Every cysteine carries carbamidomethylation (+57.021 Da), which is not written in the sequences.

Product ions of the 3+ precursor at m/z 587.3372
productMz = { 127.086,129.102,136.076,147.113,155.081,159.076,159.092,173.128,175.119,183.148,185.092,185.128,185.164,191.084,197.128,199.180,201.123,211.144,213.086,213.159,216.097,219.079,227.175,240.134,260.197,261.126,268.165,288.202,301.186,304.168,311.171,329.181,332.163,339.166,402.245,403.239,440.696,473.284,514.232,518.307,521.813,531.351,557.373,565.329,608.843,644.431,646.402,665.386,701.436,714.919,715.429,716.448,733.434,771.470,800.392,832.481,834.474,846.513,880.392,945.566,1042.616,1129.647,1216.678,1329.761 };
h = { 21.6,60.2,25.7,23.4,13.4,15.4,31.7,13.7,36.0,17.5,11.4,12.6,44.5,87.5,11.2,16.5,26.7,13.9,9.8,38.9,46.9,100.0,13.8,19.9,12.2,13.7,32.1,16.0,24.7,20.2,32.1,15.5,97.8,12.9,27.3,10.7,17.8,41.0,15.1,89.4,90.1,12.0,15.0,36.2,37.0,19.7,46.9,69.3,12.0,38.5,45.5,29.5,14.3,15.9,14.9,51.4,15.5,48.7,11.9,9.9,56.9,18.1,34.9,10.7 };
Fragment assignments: b2-CH4SO at 155.081; immonium W at 159.092; LS-CO internal at 173.128; y1 at 175.119; PL-CO internal at 183.148; SP internal at 185.092; AL internal at 185.128; LV-CO internal at 185.164; a2 at 191.084; PV internal at 197.128; LS internal at 201.123; PL internal at 211.144; LV internal at 213.159; b2 at 219.079; b3-CH4SO at 268.165; a3 at 304.168; b3 at 332.163; y3-H2O at 403.239; y7 2+ at 473.284; y4 at 518.307; y8 2+ at 521.813; y9 2+ at 565.329; y10 2+ at 608.843; y5 at 646.402; y11 2+ at 665.386; y12 2+ at 714.919; y12 2+ isotope at 715.429; y6 at 832.481; y7 at 945.566; y8 at 1042.616; y9 at 1129.647; y10 at 1216.678; y11 at 1329.761
Best candidate: M(+15.99)ALVLSSPLWKPVFR (prob. 0.99)
Monoisotopic mass: 1758.9855 Da
Matched intensity: 67%
Cleavages seen: 11 of 14
Source protein: Zinc finger ZZ-type and EF-hand domain-containing protein 1 (ZZEF1, O43149)
Location: 1241-1255
Measured neutral mass: 1758.990 Da

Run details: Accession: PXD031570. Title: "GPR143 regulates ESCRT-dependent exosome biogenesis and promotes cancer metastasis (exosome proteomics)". Organism of origin: Homo sapiens. Experimental condition: strain: MCF7; material: exosomes. MS used: Q Exactive.